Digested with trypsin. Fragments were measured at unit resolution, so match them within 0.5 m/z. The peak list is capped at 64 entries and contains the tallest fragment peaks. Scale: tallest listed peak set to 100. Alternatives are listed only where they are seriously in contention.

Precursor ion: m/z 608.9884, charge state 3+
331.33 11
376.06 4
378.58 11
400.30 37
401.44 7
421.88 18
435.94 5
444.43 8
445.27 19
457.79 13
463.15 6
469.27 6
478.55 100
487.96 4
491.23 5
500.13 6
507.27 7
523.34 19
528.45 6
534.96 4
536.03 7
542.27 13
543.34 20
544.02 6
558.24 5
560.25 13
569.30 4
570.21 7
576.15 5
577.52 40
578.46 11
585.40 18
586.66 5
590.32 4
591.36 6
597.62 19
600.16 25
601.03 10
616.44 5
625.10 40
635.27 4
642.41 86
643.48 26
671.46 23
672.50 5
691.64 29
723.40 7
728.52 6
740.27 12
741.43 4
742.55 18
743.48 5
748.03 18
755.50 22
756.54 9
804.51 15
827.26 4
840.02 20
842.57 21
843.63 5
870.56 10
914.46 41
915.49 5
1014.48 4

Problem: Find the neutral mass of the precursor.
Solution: By the relation M = (m/z − 1.00728) × 3, M is 1823.943 Da.

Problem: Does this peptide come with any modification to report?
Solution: Modifications to report: none.

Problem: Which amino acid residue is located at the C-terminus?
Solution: The residue is lysine (K).

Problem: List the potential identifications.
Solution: YADNIYSQQANLILAK
How sure: 99%
Other possibilities: none

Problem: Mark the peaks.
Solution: [(331.33, "y3"), (444.43, "y4"), (671.46, "y6"), (742.55, "y7"), (870.56, "y8"), (435.94, "y8++"), (500.13, "y9++"), (543.34, "y10++"), (625.10, "y11++"), (740.27, "b6"), (827.26, "b7"), (478.55, "b8++"), (542.27, "b9++"), (691.64, "b12++"), (748.03, "b13++"), (804.51, "b14++"), (840.02, "b15++"), (560.25, "b5-NH3"), (723.40, "b6-NH3"), (577.52, "b5 or b10++"), (672.50, "y6 13C"), (741.43, "b6 13C"), (743.48, "y7 13C")]

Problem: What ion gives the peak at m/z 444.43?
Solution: mz=444.43; ion=y4; description=the last 4 residues (ILAK), charge 1+

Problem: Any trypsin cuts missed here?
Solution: No site was missed.